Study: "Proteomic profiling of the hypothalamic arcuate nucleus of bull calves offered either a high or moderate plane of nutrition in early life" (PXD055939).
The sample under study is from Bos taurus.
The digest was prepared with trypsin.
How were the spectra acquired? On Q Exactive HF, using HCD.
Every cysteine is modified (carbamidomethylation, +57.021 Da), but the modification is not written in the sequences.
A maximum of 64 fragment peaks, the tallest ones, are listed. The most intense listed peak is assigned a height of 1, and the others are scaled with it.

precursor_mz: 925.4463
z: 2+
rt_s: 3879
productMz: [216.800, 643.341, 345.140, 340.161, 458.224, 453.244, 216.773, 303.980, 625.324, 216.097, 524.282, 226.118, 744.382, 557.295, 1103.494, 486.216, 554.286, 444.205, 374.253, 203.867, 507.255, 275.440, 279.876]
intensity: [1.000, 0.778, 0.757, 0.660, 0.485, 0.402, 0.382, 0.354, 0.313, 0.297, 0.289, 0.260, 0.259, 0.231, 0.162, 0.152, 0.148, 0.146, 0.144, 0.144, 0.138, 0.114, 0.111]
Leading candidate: TNEIVEEQYTPQNLAT
Confidence: fairly confident
Could also be: none
Modifications: none
Elemental formula: C79H124N20O31
Calculated mass: 1848.8741 Da
Bond coverage: 6 of 15
Termini: one end was not made by the enzyme
Order not fixed by the main ion series: T1-N2, E6-Y9, P11-T16
What each peak is: b(2) (216.10); PQ internal (226.12); PQN internal (340.16); b(3) (345.14); PQNL internal (453.24); b(4) (458.22); VEEQ internal (486.22); PQNLA internal (524.28); b(5) (557.30); y(6)-H2O (625.32); y(6) (643.34); y(7) (744.38)